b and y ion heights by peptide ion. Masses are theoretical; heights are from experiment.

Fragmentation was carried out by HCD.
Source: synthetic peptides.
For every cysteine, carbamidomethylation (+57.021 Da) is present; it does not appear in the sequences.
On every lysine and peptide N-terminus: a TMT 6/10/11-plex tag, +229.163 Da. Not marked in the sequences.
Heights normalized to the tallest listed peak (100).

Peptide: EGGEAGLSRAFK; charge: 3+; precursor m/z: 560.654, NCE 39
262.176	3	y(2)^2
297.694	1	y(3)^2
359.213	41	b(1)
375.745	9	y(4)^2
376.276	67	y(1)
416.234	8	b(2)
419.261	10	y(5)^2
473.256	15	b(3)
475.803	3	y(6)^2
504.314	7	y(7)^2
523.344	71	y(2)
539.832	100	y(8)^2
543.791	42	b(9)^2
579.309	7	b(10)^2
594.381	86	y(3)
602.298	74	b(4)
632.864	6	y(10)^2
652.843	11	b(11)^2
661.375	66	y(11)^2
673.335	22	b(5)
730.357	79	b(6)
837.514	2	y(5)
843.441	19	b(7)
930.473	7	b(8)
1007.620	2	y(7)

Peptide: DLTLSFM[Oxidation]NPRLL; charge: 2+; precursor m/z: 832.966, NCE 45
245.186	4	y(2)
345.197	100	b(1)
458.281	36	b(2)
498.340	27	y(4)
559.329	52	b(3)
612.383	9	y(5)
672.413	31	b(4)
759.445	34	b(5)
906.513	10	b(6)

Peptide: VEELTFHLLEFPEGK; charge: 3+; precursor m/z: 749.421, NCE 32
329.239	1	b(1)
330.200	8	y(4)^2
376.276	2	y(1)
403.734	3	y(5)^2
433.297	13	y(2)
458.281	1	b(2)
543.295	94	b(7)^2
562.340	7	y(3)
587.324	3	b(3)
599.837	63	b(8)^2
649.869	3	y(9)^2
656.379	34	b(9)^2
659.393	100	y(4)
700.408	3	b(4)
720.900	78	b(10)^2
794.435	22	b(11)^2
801.456	11	b(5)
806.461	34	y(5)
935.504	22	y(6)
948.524	28	b(6)
1048.588	21	y(7)
1085.583	4	b(7)
1161.672	6	y(8)
1198.667	1	b(8)

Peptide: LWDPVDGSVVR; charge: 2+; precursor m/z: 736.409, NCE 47
175.119	79	y(1)
274.187	10	y(2)
343.254	63	b(1)
373.256	5	y(3)
460.288	3	y(4)
517.309	100	y(5)
529.334	13	b(2)
632.336	5	y(6)
644.361	73	b(3)
731.405	1	y(7)
741.413	7	b(4)
828.457	45	y(8)
840.482	2	b(5)
955.509	3	b(6)
1012.530	2	b(7)
1099.562	1	b(8)

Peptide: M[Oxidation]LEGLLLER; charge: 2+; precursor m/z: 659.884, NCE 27
175.119	100	y(1)
304.162	6	y(2)
377.206	26	b(1)
417.246	3	y(3)
490.290	7	b(2)
530.330	4	y(4)
619.332	25	b(3)
700.435	26	y(6)
789.438	8	b(5)
829.478	8	y(7)
902.522	17	b(6)
942.562	13	y(8)
1015.606	8	b(7)
1144.649	21	b(8)

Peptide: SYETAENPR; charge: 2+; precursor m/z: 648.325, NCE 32
175.119	24	y(1)
272.172	40	y(2)
317.202	26	b(1)
386.215	75	y(3)
586.294	18	y(5)
609.308	29	b(3)
687.342	43	y(6)
710.356	22	b(4)
781.393	39	b(5)
816.385	22	y(7)
910.436	100	b(6)
979.448	42	y(8)
1024.479	67	b(7)

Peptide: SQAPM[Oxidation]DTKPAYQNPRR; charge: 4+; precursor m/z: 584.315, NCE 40
175.119	69	y(1)
214.640	9	y(3)^2
271.662	3	y(4)^2
317.202	19	b(1)
335.691	4	y(5)^2
428.273	13	y(3)
445.261	62	b(2)
452.741	3	y(7)^2
453.600	15	y(9)^3
487.283	33	y(10)^3
501.267	28	y(8)^2
516.298	100	b(3)
542.316	9	y(4)
613.351	7	b(4)
667.363	5	b(8)^2
670.374	7	y(5)
679.896	4	y(9)^2
730.420	10	y(10)^2
787.934	5	y(11)^2
833.438	4	y(6)
875.413	4	b(6)
904.475	6	y(7)
1001.528	15	y(8)
1002.517	13	b(14)^2

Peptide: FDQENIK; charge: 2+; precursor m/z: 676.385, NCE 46
376.276	48	y(1)
377.239	25	b(1)
489.360	15	y(2)
492.266	100	b(2)
603.403	14	y(3)
620.324	26	b(3)
732.445	6	y(4)
749.367	30	b(4)
860.504	4	y(5)
863.410	29	b(5)
975.531	4	y(6)
976.494	3	b(6)

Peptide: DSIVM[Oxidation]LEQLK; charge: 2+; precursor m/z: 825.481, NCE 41
345.197	58	b(1)
376.276	57	y(1)
432.229	100	b(2)
489.360	27	y(2)
545.313	81	b(3)
617.418	23	y(3)
644.382	58	b(4)
746.461	17	y(4)
791.417	6	b(5)
859.545	12	y(5)
904.501	1	b(6)
1033.544	1	b(7)

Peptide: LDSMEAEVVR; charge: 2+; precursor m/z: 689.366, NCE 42
175.119	100	y(1)
274.187	13	y(2)
343.254	19	b(1)
373.256	31	y(3)
458.281	50	b(2)
502.298	5	y(4)
545.313	34	b(3)
573.336	32	y(5)
676.354	36	b(4)
702.378	5	y(6)
805.396	65	b(5)
833.419	5	y(7)
876.433	42	b(6)
920.451	41	y(8)
1005.476	40	b(7)
1035.478	12	y(9)
1104.544	5	b(8)

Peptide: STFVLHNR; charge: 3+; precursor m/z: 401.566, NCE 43
175.119	38	y(1)
213.614	19	y(3)^2
270.156	1	y(4)^2
289.162	29	y(2)
317.202	46	b(1)
418.250	100	b(2)
426.221	35	y(3)
539.305	19	y(4)
565.318	36	b(3)
638.373	3	y(5)
664.387	5	b(4)

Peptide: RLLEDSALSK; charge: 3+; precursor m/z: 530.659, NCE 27
250.181	1	b(2)^2
288.700	4	y(3)^2
306.723	1	b(3)^2
371.245	8	b(4)^2
376.276	11	y(1)
428.758	100	b(5)^2
463.308	36	y(2)
472.274	10	b(6)^2
507.793	25	b(7)^2
564.335	26	b(8)^2
576.392	12	y(3)
607.851	4	b(9)^2
647.429	3	y(4)
734.461	20	y(5)
849.488	2	y(6)
1014.578	2	b(7)

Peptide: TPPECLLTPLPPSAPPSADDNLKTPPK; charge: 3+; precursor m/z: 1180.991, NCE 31
331.218	12	b(1)
376.276	7	y(1)
473.328	3	y(2)
514.847	3	y(5)^2
570.381	27	y(3)
571.389	4	y(6)^2
628.411	20	y(7)^2
654.366	4	b(4)
671.429	8	y(4)
685.924	16	y(8)^2
743.438	1	y(9)^2
814.397	6	b(5)
870.998	3	y(12)^2
919.525	77	y(13)^2
927.481	9	b(6)
955.043	9	y(14)^2
998.559	4	y(15)^2
1028.687	2	y(5)
1040.565	17	b(7)
1047.086	5	y(16)^2
1095.612	100	y(17)^2
1141.612	44	b(8)
1152.154	3	y(18)^2
1200.681	24	y(19)^2
1238.665	1	b(9)
1251.204	10	y(20)^2
1255.814	4	y(7)
1307.746	2	y(21)^2
1351.749	54	b(10)
1370.841	3	y(8)
1435.772	3	b(23)^2
1485.868	3	y(9)
1486.296	5	b(24)^2
1556.905	1	y(10)
1605.878	5	y(26)^2
1703.924	7	b(14)
1740.990	3	y(12)
1838.042	9	y(13)

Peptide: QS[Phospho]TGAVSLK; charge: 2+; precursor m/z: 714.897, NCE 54
358.229	100	b(1)
376.276	82	y(1)
489.360	28	y(2)
576.392	27	y(3)
675.460	5	y(4)